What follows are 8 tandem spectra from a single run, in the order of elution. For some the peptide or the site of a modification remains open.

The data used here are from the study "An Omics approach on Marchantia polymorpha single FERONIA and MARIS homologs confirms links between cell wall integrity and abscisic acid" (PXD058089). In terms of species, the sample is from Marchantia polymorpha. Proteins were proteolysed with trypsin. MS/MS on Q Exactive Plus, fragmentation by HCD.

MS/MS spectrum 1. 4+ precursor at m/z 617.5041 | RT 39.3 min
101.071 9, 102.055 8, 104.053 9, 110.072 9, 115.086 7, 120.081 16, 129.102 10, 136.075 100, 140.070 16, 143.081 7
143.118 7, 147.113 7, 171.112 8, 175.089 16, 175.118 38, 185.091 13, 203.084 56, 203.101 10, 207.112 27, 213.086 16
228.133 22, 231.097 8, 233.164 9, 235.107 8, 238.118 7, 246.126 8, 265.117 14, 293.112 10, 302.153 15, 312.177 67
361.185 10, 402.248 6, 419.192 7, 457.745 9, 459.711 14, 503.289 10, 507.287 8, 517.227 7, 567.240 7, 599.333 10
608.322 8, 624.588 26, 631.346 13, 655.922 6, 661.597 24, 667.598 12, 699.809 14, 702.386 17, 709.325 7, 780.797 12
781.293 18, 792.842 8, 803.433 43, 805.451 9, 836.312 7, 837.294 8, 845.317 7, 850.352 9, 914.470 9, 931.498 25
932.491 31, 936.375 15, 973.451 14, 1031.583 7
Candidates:
1. ETAYEGDDADHIDDGYDRDHR via the M+2 peak (0.99)
Intensity explained: 37%
Organism: Marchantia polymorpha
Matched peaks: y1 (175.118); y2 (312.177); y7²⁺ (459.711); y8²⁺ (517.227); y11²⁺ (699.809); y13²⁺ (792.842); y14²⁺ (850.352); y14³⁺ (567.240); y16²⁺ (936.375); y16³⁺ (624.588); y17³⁺ (667.598); b2 (231.097); b2-H2O (213.086); a1 (102.055); a2 (203.101); Imm-H (110.072); Imm-Y (136.075)

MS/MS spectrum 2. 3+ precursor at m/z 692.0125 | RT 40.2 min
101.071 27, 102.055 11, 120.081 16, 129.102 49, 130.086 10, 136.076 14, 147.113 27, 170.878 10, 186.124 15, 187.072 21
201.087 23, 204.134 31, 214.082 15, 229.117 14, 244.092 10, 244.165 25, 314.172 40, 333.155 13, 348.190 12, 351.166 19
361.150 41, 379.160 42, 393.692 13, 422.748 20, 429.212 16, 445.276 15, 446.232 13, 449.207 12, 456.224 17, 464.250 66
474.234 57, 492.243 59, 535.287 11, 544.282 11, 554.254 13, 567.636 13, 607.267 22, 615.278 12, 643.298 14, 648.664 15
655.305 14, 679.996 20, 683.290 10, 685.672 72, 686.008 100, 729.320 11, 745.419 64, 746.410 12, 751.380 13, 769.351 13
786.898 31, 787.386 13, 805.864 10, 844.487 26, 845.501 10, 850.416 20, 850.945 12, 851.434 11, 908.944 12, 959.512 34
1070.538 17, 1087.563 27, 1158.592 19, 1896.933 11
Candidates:
1. EGADKATNQAQDVGKDLQGK via the M+1 peak (0.99)
Intensity explained: 53%
Organism: Marchantia polymorpha
Matched peaks: y1 (147.113); y2 (204.134); y4 (445.276); y7 (745.419); y8 (844.487); y8²⁺ (422.748); y9 (959.512); y10 (1087.563); y10²⁺ (544.282); y11 (1158.592); y14²⁺ (751.380); y15²⁺ (786.898); y16²⁺ (850.945); y19³⁺ (648.664); b2 (187.072); b12²⁺ (615.278); y1-H2O (129.102); y1-NH3 (130.086); y2-H2O (186.124); y10-NH3 (1070.538); y10-H2O²⁺ (535.287); b6-H2O (554.254); b7-H2O (655.305); b8-H2O (769.351); b9-H2O²⁺ (449.207); b16-H2O²⁺ (805.864); a1 (102.055); p-H2O³⁺ (685.672); p-NH3³⁺ (686.008); int. DL (229.117); int. QD (244.092); Imm-Q (101.071)

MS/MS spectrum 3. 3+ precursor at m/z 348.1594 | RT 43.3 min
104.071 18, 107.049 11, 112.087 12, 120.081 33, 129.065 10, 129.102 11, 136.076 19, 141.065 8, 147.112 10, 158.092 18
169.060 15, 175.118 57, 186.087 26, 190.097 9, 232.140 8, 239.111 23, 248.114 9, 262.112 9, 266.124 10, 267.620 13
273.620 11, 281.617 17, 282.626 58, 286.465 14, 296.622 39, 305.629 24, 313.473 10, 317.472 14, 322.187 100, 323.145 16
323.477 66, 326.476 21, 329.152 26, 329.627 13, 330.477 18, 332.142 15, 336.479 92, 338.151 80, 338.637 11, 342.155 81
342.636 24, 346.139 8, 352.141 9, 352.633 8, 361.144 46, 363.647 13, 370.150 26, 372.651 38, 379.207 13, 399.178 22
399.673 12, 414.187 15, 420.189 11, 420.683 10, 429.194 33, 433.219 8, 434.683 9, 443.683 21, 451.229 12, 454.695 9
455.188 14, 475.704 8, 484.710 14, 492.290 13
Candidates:
1. GQIPASEFR with a calcium ion in place of two protons (+37.947 Da) (unlocalised) (0.90)
Organism: Marchantia polymorpha
Matched peaks: y1 (175.118); y2 (322.187); y6²⁺ (372.651); y7²⁺ (429.194); y7³⁺ (286.465); y8³⁺ (329.152); b2 (186.087); y6-H2O²⁺ (363.647); y7-H2O²⁺ (420.189); y7-NH3²⁺ (420.683); y8-NH3²⁺ (484.710); b2-NH3 (169.060); a2 (158.092); p-H2O³⁺ (342.155); Imm-R-NH3 (112.087); Imm-F (120.081)

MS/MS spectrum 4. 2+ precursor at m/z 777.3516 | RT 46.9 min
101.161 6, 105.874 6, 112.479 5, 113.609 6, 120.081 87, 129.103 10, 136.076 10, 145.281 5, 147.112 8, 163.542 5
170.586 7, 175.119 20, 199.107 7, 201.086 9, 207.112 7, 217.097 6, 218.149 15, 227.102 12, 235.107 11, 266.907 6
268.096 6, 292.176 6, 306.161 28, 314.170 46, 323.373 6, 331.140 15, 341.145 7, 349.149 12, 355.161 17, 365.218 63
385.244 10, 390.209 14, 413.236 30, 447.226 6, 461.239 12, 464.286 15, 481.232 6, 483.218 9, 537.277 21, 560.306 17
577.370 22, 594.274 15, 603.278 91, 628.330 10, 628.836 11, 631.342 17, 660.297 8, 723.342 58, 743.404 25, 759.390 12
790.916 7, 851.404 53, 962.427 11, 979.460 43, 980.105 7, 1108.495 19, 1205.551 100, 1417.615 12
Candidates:
1. FSNPEQQGEFTNR (0.99)
Intensity explained: 58%
Organism: Marchantia polymorpha
Matched peaks: y1 (175.119); y3 (390.209); y4 (537.277); y6 (723.342); y7 (851.404); y8 (979.460); y9 (1108.495); y10 (1205.551); y10²⁺ (603.278); y11²⁺ (660.297); b2 (235.107); b3 (349.149); y8-NH3 (962.427); y8-H2O²⁺ (481.232); y10-H2O²⁺ (594.274); b2-H2O (217.097); b3-H2O (331.140); a2 (207.112); int. PE-CO (199.107); int. PE (227.102); int. NPE (341.145); int. PEQ (355.161); int. PEQQ (483.218); Imm-F (120.081)

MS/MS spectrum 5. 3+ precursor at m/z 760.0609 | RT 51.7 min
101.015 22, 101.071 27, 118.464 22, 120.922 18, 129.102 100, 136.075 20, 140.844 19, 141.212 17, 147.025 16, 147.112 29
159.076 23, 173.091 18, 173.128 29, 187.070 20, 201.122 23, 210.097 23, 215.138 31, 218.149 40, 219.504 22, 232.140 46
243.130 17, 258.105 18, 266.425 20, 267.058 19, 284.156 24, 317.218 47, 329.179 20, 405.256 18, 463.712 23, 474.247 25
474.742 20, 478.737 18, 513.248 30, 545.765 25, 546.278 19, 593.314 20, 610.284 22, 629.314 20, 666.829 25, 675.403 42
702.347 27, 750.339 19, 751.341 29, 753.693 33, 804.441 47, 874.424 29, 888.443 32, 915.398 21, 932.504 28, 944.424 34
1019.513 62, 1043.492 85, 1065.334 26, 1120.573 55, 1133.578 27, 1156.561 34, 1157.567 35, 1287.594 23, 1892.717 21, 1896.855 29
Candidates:
1. KPGTDQESTVITSQESTAVVAK via the M+2 peak (0.90)
Intensity explained: 38%
Organism: Marchantia polymorpha
Matched peaks: y1 (147.112); y2 (218.149); y3 (317.218); y7 (675.403); y8 (804.441); y9 (932.504); y11 (1120.573); b9 (944.424); b10 (1043.492); b12²⁺ (629.314); y1-H2O (129.102); y2-NH3 (201.122); b6-NH3 (610.284); b9-H2O²⁺ (463.712); b10-H2O²⁺ (513.248); Imm-Q (101.071)

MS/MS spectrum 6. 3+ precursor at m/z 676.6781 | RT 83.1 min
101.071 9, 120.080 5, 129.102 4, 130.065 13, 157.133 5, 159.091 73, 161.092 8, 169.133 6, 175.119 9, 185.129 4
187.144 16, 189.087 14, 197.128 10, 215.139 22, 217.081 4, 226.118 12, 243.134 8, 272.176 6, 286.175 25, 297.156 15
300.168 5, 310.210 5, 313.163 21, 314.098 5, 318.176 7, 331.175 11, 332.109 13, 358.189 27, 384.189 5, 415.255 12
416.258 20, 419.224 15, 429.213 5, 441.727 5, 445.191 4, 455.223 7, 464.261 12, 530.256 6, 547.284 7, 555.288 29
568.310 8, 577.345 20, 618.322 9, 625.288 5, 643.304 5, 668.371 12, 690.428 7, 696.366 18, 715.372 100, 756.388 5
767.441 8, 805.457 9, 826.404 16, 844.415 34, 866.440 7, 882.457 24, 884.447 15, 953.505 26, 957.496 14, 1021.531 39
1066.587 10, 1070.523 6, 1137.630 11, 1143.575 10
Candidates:
1. TSPQASALQWLEPAQTGGGK via the M+1 peak (0.99)
Intensity explained: 54%
Matched peaks: y4 (318.176); y5 (419.224); y6 (547.284); y7 (618.322); y8 (715.372); y8²⁺ (358.189); y9 (844.415); y10 (957.496); y11 (1143.575); b2 (189.087); b7 (643.304); b8 (756.388); b9 (884.447); b10 (1070.523); y1-H2O (129.102); y4-H2O (300.168); y6-NH3 (530.256); y9-H2O (826.404); b7-H2O (625.288); b9-H2O (866.440); a2 (161.092); int. AL-CO (157.133); int. AL (185.129); int. LE-CO (215.139); int. PQ (226.118); int. LE (243.134); int. PQA (297.156); int. SPQA (384.189); int. WLE (429.213); int. PQASA (455.223); int. PQASAL (568.310); Imm-Q (101.071); Imm-W (159.091)

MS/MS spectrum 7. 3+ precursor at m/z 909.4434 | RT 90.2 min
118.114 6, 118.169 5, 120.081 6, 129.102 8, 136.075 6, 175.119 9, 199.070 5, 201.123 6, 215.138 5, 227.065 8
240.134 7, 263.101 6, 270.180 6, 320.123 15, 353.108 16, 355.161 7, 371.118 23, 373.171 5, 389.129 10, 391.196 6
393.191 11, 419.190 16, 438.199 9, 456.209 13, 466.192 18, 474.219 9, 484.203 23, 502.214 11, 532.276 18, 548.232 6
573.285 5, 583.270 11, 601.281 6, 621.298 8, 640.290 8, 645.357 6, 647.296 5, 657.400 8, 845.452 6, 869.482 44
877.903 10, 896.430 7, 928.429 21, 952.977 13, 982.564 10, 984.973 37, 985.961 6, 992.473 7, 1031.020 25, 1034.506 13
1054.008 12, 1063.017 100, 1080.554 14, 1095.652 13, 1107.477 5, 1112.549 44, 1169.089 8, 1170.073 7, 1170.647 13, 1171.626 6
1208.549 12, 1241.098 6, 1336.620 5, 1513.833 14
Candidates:
1. EDGSLVGVLTTDTTKTDEEILDM[Oxidation]AR via the M+1 peak (0.99)
Intensity explained: 62%
Organism: Marchantia polymorpha
Matched peaks: y1 (175.119); y3 (393.191); y5 (621.298); y8 (992.473); y9 (1107.477); y10 (1208.549); y11 (1336.620); y15²⁺ (877.903); y16²⁺ (928.429); y17²⁺ (984.973); y18²⁺ (1034.506); y19²⁺ (1063.017); y20²⁺ (1112.549); y21²⁺ (1169.089); y23²⁺ (1241.098); b4 (389.129); b5 (502.214); b6 (601.281); y16-CH4SO²⁺ (896.430); y17-CH4SO²⁺ (952.977); y19-CH4SO²⁺ (1031.020); y19-H2O²⁺ (1054.008); y20-CH4SO²⁺ (1080.554); b2-H2O (227.065); b4-H2O (371.118); b5-H2O (484.203); b6-H2O (583.270); b7-H2O (640.290); a5 (474.219); a6 (573.285); int. SL (201.123); int. LT (215.138); int. LVG (270.180); int. DGSL (373.171)

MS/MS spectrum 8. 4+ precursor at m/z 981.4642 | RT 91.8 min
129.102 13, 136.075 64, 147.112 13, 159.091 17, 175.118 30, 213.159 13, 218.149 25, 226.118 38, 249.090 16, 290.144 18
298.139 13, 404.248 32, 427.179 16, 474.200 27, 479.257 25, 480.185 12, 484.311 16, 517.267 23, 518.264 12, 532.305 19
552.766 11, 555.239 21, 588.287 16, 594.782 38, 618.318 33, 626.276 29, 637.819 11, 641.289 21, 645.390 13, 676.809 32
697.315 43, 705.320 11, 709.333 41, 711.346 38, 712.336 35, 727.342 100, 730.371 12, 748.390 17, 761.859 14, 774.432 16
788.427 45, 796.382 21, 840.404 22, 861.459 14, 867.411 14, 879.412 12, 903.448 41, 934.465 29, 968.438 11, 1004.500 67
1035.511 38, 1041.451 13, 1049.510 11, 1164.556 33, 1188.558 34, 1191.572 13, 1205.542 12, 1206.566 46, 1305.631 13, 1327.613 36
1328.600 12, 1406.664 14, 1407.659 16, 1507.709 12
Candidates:
1. HYFKDC[Carbamidomethyl]KIVGSIDYIFGN[Deamidated]GQSYYETC[Carbamidomethyl]ELQSVAK via the M+2 peak (0.65)
2. HYFKDC[Carbamidomethyl]KIVGSIDYIFGNGQSYYETC[Carbamidomethyl]ELQSVAK via the M+3 peak (0.20)
Either deamidation, or the instrument picked a heavier isotope.
Organism: Marchantia polymorpha
Matched peaks, assuming the first: y1 (147.112); y2 (218.149); y4 (404.248); y5 (532.305); y6 (645.390); y7 (774.432); y8 (934.465); y9 (1035.511); y9²⁺ (518.264); y10 (1164.556); y11 (1327.613); y18²⁺ (1041.451); y1-H2O (129.102); y23-NH3²⁺ (1328.600); Imm-Y (136.075)